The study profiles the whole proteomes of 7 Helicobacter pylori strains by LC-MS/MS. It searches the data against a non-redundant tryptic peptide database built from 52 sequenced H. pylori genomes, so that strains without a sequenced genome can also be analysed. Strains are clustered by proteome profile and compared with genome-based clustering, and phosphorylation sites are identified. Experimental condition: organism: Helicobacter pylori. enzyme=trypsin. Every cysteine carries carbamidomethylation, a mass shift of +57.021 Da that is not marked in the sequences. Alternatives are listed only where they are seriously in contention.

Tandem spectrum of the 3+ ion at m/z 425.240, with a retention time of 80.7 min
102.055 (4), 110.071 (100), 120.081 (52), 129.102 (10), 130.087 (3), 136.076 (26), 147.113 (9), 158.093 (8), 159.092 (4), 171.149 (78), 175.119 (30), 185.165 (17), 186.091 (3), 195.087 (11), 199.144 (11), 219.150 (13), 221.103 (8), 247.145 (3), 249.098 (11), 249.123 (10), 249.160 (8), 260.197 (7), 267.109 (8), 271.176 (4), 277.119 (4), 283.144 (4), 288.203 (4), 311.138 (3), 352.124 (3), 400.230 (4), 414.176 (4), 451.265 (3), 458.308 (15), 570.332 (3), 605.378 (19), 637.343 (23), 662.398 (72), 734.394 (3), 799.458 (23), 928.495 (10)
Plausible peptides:
1) VVFEHGFGLIR	0.99
Calculated mass: 1272.6979 Da
Order not fixed by the main ion series: G8-L9
Explained peaks:
110.071,immonium H
171.149,a2
662.398,y6
120.081,immonium F
175.119,y1
799.458,y7
605.378,y5
458.308,y4
219.150,int(VF-CO)
249.098,int(EH-H2O)
195.087,int(HG)
199.144,b2
249.123,int(FE-CO)
928.495,y8
267.109,int(EH)
158.093,y1-NH3
400.230,y7(2+)
414.176,int(FEH)
277.119,int(FE)
288.203,y2
271.176,y2-NH3
102.055,immonium E
247.145,int(VF)